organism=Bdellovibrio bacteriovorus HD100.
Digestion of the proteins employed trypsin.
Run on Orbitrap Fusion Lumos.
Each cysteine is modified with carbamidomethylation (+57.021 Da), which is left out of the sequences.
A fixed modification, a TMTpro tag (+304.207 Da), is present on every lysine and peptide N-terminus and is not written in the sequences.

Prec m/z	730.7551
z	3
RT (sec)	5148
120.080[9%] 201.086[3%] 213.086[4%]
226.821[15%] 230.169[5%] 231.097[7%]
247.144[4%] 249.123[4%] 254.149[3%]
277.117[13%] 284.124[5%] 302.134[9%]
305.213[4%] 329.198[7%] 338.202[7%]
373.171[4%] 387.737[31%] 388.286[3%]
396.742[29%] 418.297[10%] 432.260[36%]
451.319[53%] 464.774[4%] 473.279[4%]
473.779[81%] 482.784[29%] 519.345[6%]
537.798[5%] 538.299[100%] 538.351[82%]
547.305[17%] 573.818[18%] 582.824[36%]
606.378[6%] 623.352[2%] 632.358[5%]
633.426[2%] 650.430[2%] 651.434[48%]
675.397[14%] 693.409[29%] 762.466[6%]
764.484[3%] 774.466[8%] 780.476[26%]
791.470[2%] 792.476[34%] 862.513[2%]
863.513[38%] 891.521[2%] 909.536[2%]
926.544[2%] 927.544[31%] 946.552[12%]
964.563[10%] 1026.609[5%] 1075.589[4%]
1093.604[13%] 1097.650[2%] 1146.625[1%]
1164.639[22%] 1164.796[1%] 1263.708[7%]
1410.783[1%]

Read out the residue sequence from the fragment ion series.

The precursor appears at m/z 730.7551 with charge 3+; its neutral mass is 2189.243 Da.

Reading the y ions from the C-terminus, with water plus a proton (19.018) as the start:
y1 451.319: +432.301 = K(+304.21)
y2 538.351: +87.032 = S
y3 651.434: +113.083 = L/I
y4 780.476: +129.042 = E
y5 927.544: +147.068 = F
y6 1026.609: +99.065 = V
y7 1097.650: +71.041 = A
Step from the final y ion to the whole peptide (MH+): 1092.60 = a stretch that the mass alone does not identify

b ions, from the N-terminus, starting at a proton (1.007):
b1 418.297: +417.290 = L/I with the terminal +304.21
b2 519.345: +101.048 = T
b3 606.378: +87.033 = S
b4 693.409: +87.031 = S
b5 792.476: +99.067 = V
b6 863.513: +71.037 = A
b7 964.563: +101.050 = T
b8 1093.604: +129.041 = E
b9 1164.639: +71.035 = A
b10 1263.708: +99.069 = V
b11 1410.783: +147.075 = F

This spectrum was matched to ITSSVATEAVFELSK, which has a computed mass of 2189.244 Da. These steps cannot tell L from I.

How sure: very high
Peak annotations: [(451.32, "y1"), (538.35, "y2"), (651.43, "y3"), (780.48, "y4"), (927.54, "y5"), (1026.61, "y6"), (1097.65, "y7"), (418.30, "b1"), (519.35, "b2"), (606.38, "b3"), (693.41, "b4"), (792.48, "b5"), (863.51, "b6"), (964.56, "b7"), (1093.60, "b8"), (1164.64, "b9"), (1263.71, "b10"), (1410.78, "b11"), (633.43, "y3-H2O"), (762.47, "y4-H2O"), (909.54, "y5-H2O"), (675.40, "b4-H2O"), (774.47, "b5-H2O"), (946.55, "b7-H2O"), (1075.59, "b8-H2O"), (1146.63, "b9-H2O"), (764.48, "a5"), (201.09, "internal-EA"), (213.09, "internal-TE-H2O"), (231.10, "internal-TE"), (247.14, "internal-VF"), (249.12, "internal-FE-CO"), (277.12, "internal-FE"), (284.12, "internal-ATE-H2O"), (302.13, "internal-ATE"), (373.17, "internal-ATEA"), (120.08, "immonium F"), (305.21, "cleaved tag")]